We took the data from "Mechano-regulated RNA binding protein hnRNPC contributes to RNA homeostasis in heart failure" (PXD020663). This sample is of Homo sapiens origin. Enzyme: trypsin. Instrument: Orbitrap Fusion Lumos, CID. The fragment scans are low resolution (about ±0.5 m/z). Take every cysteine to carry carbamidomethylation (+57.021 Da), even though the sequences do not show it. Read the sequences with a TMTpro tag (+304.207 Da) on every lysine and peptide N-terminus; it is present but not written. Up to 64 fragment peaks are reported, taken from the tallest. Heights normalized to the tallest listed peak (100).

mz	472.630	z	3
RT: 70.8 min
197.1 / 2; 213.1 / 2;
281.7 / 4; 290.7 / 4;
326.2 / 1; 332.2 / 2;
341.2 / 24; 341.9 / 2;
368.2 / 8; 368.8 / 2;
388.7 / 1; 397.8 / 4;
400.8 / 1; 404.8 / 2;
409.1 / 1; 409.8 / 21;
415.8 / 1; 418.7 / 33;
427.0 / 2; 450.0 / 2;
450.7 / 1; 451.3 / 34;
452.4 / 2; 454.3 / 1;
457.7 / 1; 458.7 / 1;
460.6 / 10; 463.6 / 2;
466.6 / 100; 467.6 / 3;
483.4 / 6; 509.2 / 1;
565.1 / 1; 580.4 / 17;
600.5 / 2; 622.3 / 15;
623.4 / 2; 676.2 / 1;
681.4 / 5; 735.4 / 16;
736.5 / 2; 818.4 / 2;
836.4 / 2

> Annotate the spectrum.
466.6 precursor-H2O^3
451.3 y1
418.7 b5^2
341.2 y3^2
409.8 b5-H2O^2
580.4 y2
735.4 b4
622.3 b3
368.2 b4^2
681.4 y3
397.8 y4^2
290.7 y2^2
736.5 b4 isotope
818.4 b5-H2O
623.4 b3 isotope
836.4 b5

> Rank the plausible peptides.
FGILTEK, probability 0.99

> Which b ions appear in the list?
b3, b4 and b5.